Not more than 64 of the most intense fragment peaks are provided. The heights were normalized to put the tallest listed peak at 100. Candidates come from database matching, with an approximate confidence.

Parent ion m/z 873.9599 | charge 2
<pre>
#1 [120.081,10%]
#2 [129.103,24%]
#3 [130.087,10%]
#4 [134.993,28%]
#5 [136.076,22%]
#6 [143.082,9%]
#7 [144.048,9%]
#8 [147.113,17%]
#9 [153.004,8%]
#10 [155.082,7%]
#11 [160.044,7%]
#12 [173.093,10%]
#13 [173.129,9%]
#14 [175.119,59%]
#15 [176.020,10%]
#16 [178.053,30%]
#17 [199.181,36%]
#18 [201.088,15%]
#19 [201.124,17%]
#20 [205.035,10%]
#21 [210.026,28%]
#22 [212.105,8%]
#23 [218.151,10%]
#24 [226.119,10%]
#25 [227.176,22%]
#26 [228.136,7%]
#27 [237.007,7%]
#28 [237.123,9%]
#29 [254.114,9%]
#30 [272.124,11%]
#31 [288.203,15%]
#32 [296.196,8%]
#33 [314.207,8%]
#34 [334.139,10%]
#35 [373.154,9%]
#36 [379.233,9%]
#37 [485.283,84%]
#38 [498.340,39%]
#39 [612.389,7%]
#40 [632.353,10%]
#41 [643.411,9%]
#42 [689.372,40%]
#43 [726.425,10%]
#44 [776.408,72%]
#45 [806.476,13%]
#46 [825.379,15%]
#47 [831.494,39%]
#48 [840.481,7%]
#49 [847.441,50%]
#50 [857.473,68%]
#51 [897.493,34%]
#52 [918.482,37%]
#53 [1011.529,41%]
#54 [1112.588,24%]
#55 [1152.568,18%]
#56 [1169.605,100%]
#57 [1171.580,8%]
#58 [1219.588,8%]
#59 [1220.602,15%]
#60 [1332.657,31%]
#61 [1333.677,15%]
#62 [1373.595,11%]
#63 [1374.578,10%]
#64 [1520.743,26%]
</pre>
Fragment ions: 136.076 (imm(Y)), 175.119 (y1), 199.181 (a2), 227.176 (b2), 288.203 (y2), 296.196 (b3-H2O), 314.207 (b3), 498.340 (y4), 612.389 (y5), 726.425 (y6), 840.481 (y7), 897.493 (y8), 1011.529 (y9), 1112.588 (y10), 1152.568 (y11-NH3), 1169.605 (y11), 1332.657 (y12), 1520.743 (y14)
Call: LLSTYGTNGNNNPLLR 0.99
Elemental formula: C75H123N23O25
Theoretical neutral mass: 1745.9060 Da
Error: -0.5 ppm
Intensity explained: 37%
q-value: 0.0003
Protein: Fork head protein homolog 1 (FKH1, P40466)
Neutral mass: 1745.905 Da

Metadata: Organisms in this study: Chlamydomonas reinhardtii and Saccharomyces cerevisiae. Experimental condition: material: cell lysate; medium: full medium with 2% glucose; extract: GFP-Trap co-immunoprecipitation, on-bead tryptic digest. The protein sample was treated with trypsin for digestion. Acquisition instrument: Q Exactive HF. Fragments with a clear isotope pattern were recalculated as singly charged ions.